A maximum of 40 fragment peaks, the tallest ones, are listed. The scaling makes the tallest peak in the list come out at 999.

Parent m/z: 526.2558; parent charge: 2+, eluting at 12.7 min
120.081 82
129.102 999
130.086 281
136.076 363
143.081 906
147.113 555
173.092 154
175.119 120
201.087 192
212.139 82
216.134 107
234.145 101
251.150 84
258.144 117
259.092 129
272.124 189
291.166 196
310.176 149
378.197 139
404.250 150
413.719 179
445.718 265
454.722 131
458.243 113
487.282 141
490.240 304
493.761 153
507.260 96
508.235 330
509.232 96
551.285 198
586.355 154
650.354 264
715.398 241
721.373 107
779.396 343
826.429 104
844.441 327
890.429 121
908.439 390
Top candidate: YDKDGQPTK - low
Observed mass: 1050.497 Da
Interpreted peaks: y1-H2O at 129.102, y1-NH3 at 130.086, imm Y at 136.076, y1 at 147.113

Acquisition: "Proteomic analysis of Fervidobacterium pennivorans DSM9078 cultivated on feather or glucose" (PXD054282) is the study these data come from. In terms of species, the sample is from Fervidobacterium pennivorans DSM 9078. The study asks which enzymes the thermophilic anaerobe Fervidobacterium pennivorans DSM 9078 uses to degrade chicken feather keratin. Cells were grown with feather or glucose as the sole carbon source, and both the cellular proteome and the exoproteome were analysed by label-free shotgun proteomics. The sample: strain: DSM 9078; genome: CP003260. Proteins were cut into peptides with trypsin. The instrument in this experiment was Orbitrap Exploris 480.